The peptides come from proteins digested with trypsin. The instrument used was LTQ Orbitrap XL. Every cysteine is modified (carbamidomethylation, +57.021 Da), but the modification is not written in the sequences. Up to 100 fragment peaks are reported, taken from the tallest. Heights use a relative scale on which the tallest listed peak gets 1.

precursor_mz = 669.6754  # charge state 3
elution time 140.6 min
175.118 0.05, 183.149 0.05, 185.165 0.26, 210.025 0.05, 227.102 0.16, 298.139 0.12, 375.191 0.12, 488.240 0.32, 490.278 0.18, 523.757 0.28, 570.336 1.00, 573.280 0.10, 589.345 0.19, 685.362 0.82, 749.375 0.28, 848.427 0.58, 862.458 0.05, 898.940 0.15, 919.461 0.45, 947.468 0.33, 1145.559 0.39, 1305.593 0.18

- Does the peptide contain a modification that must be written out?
  No.

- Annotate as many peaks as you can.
  175.118 is y1, 183.149 is a2, 227.102 is internal PE, 298.139 is internal PEA, 490.278 is internal PAAIH, 570.336 is y6, 573.280 is y11++, 589.345 is internal PAAIHV, 685.362 is y7, 848.427 is y8, 862.458 is b8, 898.940 is y17++, 919.461 is y9, 947.468 is y18++, 1145.559 is y11, 1305.593 is y12

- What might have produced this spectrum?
  IPAAIHVCPEAYDGGPLAR
Estimated confidence: 99%

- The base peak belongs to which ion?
  That's y6 at m/z 570.336, in other words the last 6 residues (GGPLAR), charge 1+.

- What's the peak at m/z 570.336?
  m/z 570.336 corresponds to y6, i.e. the last 6 residues (GGPLAR), charge 1+.

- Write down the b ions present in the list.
  b8.